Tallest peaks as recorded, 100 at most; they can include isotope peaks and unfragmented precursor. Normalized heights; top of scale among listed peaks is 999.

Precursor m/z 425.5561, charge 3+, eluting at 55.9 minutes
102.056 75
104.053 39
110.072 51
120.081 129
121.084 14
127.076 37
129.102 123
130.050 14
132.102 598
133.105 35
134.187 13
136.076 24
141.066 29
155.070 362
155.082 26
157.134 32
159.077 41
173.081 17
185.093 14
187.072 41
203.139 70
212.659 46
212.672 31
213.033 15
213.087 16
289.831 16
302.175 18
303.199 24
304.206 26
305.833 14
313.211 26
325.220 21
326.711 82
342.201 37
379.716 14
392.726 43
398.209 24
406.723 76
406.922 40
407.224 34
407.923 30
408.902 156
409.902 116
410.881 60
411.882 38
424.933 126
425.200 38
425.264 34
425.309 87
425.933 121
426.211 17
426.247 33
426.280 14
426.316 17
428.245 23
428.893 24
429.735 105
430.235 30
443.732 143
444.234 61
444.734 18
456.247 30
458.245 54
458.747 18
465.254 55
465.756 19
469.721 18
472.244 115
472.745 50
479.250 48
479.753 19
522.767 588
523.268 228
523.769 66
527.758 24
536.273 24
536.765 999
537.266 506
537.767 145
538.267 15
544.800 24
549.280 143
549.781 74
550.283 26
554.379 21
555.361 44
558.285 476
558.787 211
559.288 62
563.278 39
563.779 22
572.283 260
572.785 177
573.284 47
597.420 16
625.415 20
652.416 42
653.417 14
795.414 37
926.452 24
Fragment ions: 132.102 -> y1, 203.139 -> y2, 544.800 -> y9++, 187.072 -> b2, 342.201 -> b6++, 406.723 -> b7++, 472.244 -> b8++, 536.765 -> b9++, 572.283 -> b10++, 795.414 -> b7-NH3, 398.209 -> b7-NH3++, 926.452 -> b8-NH3, 527.758 -> b9-H2O++, 563.278 -> b10-H2O++, 159.077 -> a2, 102.056 -> immonium E, 104.053 -> immonium M, 133.105 -> y1 13C, 407.224 -> b7++ 13C, 472.745 -> b8++ 13C, 537.266 -> b9++ 13C, 537.767 -> b9++ 13C2, 538.267 -> b9++ 13C3, 563.779 -> b10-H2O++ 13C, 572.785 -> b10++ 13C, 573.284 -> b10++ 13C2
Proposed peptide: GEARLREMEAL - confident, 99%
Mods: none
Molecular formula: C52H91N17O18S
Calculated monoisotopic mass: 1273.6449 Da
Matched intensity: 42%
Bonds covered: 6 of 10
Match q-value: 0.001
Protein's organism: Homo sapiens
Measured neutral mass: 1273.646 Da
Order taken from the database: G1-E2, A3-R6

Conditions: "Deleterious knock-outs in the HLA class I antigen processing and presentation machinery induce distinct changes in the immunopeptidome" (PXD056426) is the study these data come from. The sample is from Homo sapiens. Sample details: strain: HAP1; material: cultured cells; extract: HLA class I immunopeptides (W6/32 immunoprecipitation). Enzyme: none (no digestion step). Acquired on Q Exactive HF with HCD.